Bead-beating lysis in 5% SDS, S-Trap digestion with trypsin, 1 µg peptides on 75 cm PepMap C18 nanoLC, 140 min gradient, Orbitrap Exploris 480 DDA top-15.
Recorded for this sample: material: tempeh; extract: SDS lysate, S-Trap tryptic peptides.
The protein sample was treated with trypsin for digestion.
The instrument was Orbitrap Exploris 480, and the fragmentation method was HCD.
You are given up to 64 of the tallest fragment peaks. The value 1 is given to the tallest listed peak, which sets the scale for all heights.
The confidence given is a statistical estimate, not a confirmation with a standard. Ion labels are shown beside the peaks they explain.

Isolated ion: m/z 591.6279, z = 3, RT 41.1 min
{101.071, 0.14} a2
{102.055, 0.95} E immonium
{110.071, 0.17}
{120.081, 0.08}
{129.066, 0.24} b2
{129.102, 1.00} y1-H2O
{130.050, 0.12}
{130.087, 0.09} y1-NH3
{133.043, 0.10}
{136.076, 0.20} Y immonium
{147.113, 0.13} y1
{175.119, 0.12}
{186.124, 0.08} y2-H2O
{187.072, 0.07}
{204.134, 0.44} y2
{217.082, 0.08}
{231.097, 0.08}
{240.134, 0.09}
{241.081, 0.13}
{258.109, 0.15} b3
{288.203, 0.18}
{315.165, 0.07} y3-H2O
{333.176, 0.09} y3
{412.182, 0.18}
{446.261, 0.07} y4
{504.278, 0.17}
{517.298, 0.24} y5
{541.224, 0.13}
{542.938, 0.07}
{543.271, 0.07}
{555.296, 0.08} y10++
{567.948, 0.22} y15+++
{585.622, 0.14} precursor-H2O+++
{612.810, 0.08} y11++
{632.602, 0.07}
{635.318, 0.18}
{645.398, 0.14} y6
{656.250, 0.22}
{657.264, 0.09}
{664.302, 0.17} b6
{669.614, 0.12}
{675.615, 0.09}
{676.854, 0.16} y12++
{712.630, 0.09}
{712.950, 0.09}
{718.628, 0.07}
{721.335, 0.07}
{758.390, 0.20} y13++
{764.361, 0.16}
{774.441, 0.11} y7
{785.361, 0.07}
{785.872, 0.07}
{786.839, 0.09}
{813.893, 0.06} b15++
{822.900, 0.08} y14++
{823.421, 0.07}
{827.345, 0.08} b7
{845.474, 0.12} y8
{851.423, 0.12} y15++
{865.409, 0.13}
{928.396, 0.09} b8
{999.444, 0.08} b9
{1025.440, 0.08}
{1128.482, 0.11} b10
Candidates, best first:
1) AGEYKDYTAEKAIEGK, 0.99
Precursor mass error: -0.5 ppm